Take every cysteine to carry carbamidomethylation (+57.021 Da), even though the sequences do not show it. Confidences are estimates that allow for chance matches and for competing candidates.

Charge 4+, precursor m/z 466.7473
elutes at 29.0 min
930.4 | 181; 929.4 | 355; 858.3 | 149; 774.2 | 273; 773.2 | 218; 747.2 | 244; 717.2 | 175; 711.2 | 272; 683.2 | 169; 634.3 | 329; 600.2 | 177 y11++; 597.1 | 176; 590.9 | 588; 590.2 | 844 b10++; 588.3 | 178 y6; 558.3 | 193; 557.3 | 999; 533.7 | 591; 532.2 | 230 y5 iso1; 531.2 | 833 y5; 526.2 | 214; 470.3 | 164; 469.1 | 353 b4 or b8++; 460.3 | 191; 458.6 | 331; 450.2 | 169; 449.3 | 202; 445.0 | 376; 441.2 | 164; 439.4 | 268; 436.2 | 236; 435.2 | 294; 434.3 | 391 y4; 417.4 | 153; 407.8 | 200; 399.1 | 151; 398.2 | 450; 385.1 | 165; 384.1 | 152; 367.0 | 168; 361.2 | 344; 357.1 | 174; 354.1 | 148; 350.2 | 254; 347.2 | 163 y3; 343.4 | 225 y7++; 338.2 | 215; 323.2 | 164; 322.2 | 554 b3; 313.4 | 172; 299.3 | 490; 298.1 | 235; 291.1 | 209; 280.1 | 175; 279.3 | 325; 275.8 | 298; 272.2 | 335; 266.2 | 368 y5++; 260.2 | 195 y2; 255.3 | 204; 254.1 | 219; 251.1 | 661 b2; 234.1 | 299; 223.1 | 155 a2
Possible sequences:
1. IHAFPVDRENPGPSSIK (prob. 99%)
Modifications: none
Chemical formula: C83H130N24O25
Monoisotopic mass: 1862.9639 Da
Precursor error: -2.0 ppm
From protein: 1-acyl-sn-glycerol-3-phosphate acyltransferase (plsC, O07584)
Position in protein: 78-94
Organism: Bacillus subtilis
Measured neutral mass: 1862.960 Da

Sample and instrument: Taxonomy: Bacillus subtilis subsp. subtilis NCIB 3610 = ATCC 6051 = DSM 10. The sample: strain: NCIB 3610; material: pellicle biofilm cells; time: 28 h. Protease for the digest: trypsin. MS2 fragmentation method: HCD. Expect fragment mass errors of up to 0.5 m/z.